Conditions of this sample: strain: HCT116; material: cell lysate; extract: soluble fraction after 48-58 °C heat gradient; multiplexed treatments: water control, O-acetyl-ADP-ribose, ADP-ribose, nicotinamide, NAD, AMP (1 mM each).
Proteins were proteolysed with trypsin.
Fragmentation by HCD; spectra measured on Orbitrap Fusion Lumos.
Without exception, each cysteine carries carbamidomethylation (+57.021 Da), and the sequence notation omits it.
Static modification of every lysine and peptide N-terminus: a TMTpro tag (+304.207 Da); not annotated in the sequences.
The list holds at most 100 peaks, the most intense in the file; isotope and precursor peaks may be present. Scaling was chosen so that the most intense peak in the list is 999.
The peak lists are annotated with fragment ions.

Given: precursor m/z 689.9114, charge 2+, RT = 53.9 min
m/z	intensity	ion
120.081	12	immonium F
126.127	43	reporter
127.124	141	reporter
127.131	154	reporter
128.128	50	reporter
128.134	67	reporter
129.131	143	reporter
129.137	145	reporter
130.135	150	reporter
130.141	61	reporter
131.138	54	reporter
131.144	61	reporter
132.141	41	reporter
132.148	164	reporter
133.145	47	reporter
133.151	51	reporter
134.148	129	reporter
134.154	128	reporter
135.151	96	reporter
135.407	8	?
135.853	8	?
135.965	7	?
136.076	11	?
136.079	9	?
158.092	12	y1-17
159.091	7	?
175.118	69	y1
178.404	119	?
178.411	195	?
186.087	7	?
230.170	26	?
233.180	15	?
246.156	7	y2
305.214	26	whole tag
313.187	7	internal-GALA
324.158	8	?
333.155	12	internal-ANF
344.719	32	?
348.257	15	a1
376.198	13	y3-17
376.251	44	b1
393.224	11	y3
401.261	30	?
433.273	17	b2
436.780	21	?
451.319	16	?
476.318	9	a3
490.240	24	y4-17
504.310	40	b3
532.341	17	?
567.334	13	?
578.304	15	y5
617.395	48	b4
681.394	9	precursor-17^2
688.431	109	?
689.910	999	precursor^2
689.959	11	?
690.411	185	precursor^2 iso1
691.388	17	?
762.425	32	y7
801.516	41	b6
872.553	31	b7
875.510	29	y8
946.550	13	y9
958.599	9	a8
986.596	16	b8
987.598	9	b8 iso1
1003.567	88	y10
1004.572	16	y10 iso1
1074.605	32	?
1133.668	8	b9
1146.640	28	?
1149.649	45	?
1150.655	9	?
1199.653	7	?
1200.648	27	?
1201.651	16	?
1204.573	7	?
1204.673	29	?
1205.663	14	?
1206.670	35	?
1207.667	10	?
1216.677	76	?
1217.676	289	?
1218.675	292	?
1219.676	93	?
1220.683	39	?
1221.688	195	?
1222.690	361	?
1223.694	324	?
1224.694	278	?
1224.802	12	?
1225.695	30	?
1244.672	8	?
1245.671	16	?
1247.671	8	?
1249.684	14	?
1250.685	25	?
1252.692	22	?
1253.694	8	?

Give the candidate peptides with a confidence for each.
AGALAIANFAR
Assignment confidence: 0.99

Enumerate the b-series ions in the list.
b1, b2, b3, b4, b6, b7, b8 and b9.

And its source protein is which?
Rap1 GTPase-GDP dissociation stimulator 1 (RAP1GDS1, P52306), residues 335 to 345.

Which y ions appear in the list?
y1, y2, y3, y5, y7, y8, y9 and y10.

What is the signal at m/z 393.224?
The ion at m/z 393.224 is y3, corresponding to the last 3 residues (FAR), charge 1+.